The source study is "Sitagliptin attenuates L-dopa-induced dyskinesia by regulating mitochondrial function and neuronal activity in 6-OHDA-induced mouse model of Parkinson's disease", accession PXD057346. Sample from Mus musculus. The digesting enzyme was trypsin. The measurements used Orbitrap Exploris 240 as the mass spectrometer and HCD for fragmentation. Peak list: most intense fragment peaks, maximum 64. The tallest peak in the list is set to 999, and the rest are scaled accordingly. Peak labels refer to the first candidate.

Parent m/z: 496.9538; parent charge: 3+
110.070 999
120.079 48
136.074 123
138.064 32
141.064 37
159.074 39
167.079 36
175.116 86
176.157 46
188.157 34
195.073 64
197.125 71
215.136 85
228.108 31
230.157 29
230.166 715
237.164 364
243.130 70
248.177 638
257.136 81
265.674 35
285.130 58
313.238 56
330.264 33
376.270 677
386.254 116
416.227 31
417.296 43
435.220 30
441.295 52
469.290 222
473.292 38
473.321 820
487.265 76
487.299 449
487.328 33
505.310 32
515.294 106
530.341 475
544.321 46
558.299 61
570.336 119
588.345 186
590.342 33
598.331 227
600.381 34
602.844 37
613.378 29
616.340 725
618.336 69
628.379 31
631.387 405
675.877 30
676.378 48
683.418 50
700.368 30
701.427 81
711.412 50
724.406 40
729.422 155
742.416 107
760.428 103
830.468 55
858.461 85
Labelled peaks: 376.27 y1 +K(tmt) | 473.32 y2 +P | 237.16 y2^2 | 530.34 y3 +G | 265.67 y3^2 | 631.39 y4 +T | 760.43 y5 +E | 487.30 b2 +EK(tmt) | 616.34 b3 +E | 729.42 b4 +L | 858.46 b5 +E | 613.38 y4-H2O | 742.42 y5-H2O | 469.29 b2-H2O | 598.33 b3-H2O | 711.41 b4-H2O | 588.35 a3 | 701.43 a4 | 830.47 a5 | 141.06 int TG-H2O | 159.07 int TG | 215.14 int EL-CO | 243.13 int EL | 600.38 int K(tmt)EL | 230.17 cleaved tag
Proposed peptides:
1) EK(tmt)ELETGPK(tmt), 0.99
PTMs: a TMT 6/10/11-plex tag on K2 and a TMT 6/10/11-plex tag on K9
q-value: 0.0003
Protein: Src substrate cortactin (Cttn, Q60598)
Position in protein: 71-79
Organism: Mus musculus
Precursor neutral mass: 1487.840 Da